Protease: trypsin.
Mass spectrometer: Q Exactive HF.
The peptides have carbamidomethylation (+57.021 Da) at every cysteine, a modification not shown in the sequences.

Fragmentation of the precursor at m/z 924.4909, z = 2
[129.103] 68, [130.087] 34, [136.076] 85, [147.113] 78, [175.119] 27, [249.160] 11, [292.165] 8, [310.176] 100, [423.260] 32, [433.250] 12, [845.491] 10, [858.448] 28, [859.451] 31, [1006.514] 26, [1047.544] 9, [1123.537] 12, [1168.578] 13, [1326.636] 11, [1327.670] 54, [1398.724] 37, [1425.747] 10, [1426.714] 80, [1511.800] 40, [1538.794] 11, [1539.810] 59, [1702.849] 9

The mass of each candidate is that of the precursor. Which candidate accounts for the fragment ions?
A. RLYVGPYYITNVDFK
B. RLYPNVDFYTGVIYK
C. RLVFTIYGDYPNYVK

Candidate B: RLYPNVDFYTGVIYK.

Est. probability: 99%
Assigned peaks: 129.103 y1-H2O+, 130.087 y1-NH3+, 136.076 Imm-Y, 147.113 y1+, 292.165 y2-H2O+, 310.176 y2+, 423.260 y3+, 433.250 b3+, 858.448 b7+, 859.451 b7+ iso1, 1168.578 b9+, 1326.636 b11+, 1538.794 b13+